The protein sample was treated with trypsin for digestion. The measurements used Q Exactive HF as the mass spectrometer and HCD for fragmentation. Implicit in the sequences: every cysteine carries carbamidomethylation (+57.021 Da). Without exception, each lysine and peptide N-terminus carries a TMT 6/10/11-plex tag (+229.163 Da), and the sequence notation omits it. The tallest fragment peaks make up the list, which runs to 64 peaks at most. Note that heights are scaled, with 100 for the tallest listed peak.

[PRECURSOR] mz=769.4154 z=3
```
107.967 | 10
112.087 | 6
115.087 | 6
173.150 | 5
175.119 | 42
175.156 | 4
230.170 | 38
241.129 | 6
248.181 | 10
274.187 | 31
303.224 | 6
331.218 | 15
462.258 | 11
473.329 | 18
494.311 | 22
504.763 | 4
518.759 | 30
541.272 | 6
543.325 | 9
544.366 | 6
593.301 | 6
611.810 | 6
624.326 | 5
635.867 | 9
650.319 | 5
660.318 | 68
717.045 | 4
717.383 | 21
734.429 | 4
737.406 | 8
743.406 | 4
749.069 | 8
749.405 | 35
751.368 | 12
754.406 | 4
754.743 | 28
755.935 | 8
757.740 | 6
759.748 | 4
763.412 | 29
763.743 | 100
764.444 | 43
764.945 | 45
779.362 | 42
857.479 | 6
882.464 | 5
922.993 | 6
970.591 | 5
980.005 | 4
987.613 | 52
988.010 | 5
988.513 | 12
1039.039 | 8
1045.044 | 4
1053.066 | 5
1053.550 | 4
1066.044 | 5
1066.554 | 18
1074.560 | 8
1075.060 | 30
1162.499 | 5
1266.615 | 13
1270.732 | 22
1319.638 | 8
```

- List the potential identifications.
  1) TMMGETRPADSKPGTIR: 99%

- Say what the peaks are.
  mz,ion
112.087,R-17 immonium
175.119,y(1)
230.170,cleaved tag
303.224,a(1)
331.218,b(1)
462.258,b(2)
494.311,y(7)^2
518.759,b(7)^2
543.325,y(5)
593.301,b(3)
635.867,y(10)^2
650.319,b(4)
660.318,b(10)^2
751.368,a(5)
755.935,y(12)-17^2
763.412,parent-18^3
763.743,parent-17^3
764.444,y(12)^2
764.945,y(12)^2 iso1
779.362,b(5)
857.479,y(14)^2
882.464,b(12)^2
922.993,y(15)^2
970.591,y(7)-17
980.005,y(16)-17^2
987.613,y(7)
988.513,y(16)^2
1270.732,y(10)
1319.638,b(10)

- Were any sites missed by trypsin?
  No missed sites.

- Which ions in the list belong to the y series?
  y1, y5, y7, y10, y12, y14, y15 and y16.

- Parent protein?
  Nucleoside diphosphate kinase (E7CHR6), residues 88 to 104.